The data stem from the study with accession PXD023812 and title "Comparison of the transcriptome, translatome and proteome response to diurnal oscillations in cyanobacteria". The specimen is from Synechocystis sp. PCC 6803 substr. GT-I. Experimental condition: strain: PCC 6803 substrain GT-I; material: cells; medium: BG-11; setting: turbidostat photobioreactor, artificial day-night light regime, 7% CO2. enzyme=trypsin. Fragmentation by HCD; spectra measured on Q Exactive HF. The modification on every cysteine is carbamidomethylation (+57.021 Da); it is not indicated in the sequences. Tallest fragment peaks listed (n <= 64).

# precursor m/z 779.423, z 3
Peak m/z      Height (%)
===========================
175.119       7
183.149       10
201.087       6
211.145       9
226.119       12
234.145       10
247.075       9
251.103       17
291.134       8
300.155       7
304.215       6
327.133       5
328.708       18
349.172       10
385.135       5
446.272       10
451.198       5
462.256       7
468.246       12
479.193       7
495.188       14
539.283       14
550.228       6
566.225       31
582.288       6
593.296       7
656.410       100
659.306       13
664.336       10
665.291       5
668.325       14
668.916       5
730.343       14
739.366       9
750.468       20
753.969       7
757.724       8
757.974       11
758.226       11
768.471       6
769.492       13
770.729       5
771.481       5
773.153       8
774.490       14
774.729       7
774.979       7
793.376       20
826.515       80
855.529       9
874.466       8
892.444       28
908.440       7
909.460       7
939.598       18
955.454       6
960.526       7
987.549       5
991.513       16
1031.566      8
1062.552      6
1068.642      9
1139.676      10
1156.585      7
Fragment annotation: y(1)+ (175.119) | y(4)+ (446.272) | y(6)+ (656.410) | y(6)++ (328.708) | y(7)+ (769.492) | y(8)+ (826.515) | y(9)+ (939.598) | y(10)+ (1068.642) | y(11)+ (1139.676) | b(2)+ (247.075) | b(6)+ (659.306) | b(7)+ (730.343) | b(9)+ (955.454) | LEG internal (300.155) | PQLE internal (468.246) | PQLEA internal (539.283) | PQLEAE internal (668.325)
Leading candidate: MDLEGLAPQLEAEIGIPIVTAR (prob. 99%)
PTMs: none | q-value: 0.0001 | Protein: Light-independent protochlorophyllide reductase subunit N (chlN, P28372) | Protein positions: 116-137 | Organism: Synechocystis sp. | Order taken from the database: M1-D2, L3-L6, P8-Q9, L10-E11, P17-I18, V19-A21